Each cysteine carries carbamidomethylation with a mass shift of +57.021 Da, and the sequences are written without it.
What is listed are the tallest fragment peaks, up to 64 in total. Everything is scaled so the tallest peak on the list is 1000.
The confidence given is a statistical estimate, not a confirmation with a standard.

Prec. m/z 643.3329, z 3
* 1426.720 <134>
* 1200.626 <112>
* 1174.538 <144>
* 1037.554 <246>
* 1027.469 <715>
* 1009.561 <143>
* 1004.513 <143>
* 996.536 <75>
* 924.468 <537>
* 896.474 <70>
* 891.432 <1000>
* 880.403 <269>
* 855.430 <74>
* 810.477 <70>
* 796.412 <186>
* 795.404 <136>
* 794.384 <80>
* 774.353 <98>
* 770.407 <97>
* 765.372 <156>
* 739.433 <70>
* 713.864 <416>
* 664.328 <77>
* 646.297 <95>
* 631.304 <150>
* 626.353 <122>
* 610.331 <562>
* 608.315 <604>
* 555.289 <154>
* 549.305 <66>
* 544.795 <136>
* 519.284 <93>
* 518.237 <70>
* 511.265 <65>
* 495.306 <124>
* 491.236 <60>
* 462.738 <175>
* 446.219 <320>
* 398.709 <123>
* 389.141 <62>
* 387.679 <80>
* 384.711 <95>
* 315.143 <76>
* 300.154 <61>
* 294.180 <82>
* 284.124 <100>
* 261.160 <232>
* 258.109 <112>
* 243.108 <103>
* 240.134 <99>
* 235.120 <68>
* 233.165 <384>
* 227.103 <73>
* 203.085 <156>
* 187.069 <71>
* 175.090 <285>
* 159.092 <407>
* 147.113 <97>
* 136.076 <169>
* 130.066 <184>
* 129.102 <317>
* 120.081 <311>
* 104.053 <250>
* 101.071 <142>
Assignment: GRAPIDWQLPADPHGAQV
ID confidence: good, 90%
Mods: none
Elemental formula: C86H130N26O25
Bonds covered: 8 of 17
Taxon: Rhizobium johnstonii
Measured neutral mass: 1926.977 Da
Fragment annotation: 101.07 imm(Q); 159.09 imm(W); 235.12 int PH; 284.12 int PAD; 300.15 y3-NH3+; 315.14 int WQ; 398.71 b7++; 446.22 y9++; 462.74 b8++; 491.24 int PHGAQ; 495.31 b5+; 511.27 y5+; 518.24 int PADPH; 519.28 b9++; 608.32 y6+; 610.33 b6+; 765.37 y14-NH3++; 794.38 y8+; 796.41 b7+; 891.43 y9+; 896.47 a8+; 924.47 b8+; 1004.51 y10+; 1009.56 a9+; 1037.55 b9+
Likely also present: MAGELPEGFDAAISTYKK, charge 3, m/z 643.32; its peaks: 147.11 y1+; 203.09 b2+; 626.35 y5+; 739.43 y6+; 810.48 y7+; 996.54 y9+; 1200.63 y11+; 1426.72 y13+

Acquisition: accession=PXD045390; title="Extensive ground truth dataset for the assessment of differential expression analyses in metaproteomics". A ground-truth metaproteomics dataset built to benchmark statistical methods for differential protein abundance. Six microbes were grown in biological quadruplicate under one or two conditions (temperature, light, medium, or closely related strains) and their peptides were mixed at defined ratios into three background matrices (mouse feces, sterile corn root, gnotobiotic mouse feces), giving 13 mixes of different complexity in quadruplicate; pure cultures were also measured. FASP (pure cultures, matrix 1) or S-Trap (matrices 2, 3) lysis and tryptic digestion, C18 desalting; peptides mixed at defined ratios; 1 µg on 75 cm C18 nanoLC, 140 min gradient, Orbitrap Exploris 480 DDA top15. Cleaved with trypsin. MS instrument: Orbitrap Exploris 480 | fragmentation: HCD.